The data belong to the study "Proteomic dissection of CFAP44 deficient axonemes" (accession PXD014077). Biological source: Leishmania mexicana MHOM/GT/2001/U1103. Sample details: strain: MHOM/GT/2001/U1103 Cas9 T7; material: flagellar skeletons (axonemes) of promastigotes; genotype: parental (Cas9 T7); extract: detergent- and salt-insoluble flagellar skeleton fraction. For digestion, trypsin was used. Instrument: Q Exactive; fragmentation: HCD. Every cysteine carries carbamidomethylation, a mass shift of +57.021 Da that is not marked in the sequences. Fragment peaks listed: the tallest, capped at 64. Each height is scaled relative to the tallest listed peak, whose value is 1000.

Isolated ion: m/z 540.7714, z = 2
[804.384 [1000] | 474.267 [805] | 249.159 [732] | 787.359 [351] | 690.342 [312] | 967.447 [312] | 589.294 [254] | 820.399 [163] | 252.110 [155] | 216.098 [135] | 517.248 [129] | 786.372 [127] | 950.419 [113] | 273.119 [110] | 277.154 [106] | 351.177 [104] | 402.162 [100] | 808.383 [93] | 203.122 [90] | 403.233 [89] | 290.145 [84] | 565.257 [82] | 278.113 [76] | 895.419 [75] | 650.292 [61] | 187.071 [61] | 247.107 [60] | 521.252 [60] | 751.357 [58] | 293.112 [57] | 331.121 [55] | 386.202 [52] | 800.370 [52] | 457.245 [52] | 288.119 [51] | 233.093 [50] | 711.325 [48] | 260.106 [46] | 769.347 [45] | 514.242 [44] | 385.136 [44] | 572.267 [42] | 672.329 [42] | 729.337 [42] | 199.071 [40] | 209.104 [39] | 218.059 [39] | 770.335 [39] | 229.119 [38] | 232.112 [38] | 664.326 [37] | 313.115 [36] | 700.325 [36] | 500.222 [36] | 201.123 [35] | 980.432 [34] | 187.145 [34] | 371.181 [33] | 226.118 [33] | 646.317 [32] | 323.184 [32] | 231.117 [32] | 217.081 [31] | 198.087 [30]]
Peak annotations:
* 290.15 = y2
* 403.23 = y3
* 474.27 = y4
* 589.29 = y5
* 690.34 = y6
* 804.38 = y7
* 967.45 = y8
* 277.15 = b2
* 273.12 = y2-NH3
* 386.20 = y3-NH3
* 457.25 = y4-NH3
* 572.27 = y5-NH3
* 672.33 = y6-H2O
* 786.37 = y7-H2O
* 787.36 = y7-NH3
* 950.42 = y8-NH3
* 249.16 = a2
* 187.07 = internal DA
* 198.09 = internal NT-H2O
* 199.07 = internal TD-H2O
* 201.12 = internal LD-CO
* 216.10 = internal NT
* 217.08 = internal TD
* 229.12 = internal LD
* 278.11 = internal YN
* 288.12 = internal TDA
* 402.16 = internal NTDA
Proposed sequence: LYNTDALDR (prob. 0.99)
PTMs: none
Molecular formula: C46H73N13O17
Explained intensity: 71%
Source protein: Cilia- and flagella-associated protein 61 N-terminal domain-containing protein (LMXM_26_0650, E9AY44)
Protein positions: 331-339
Organism: Leishmania mexicana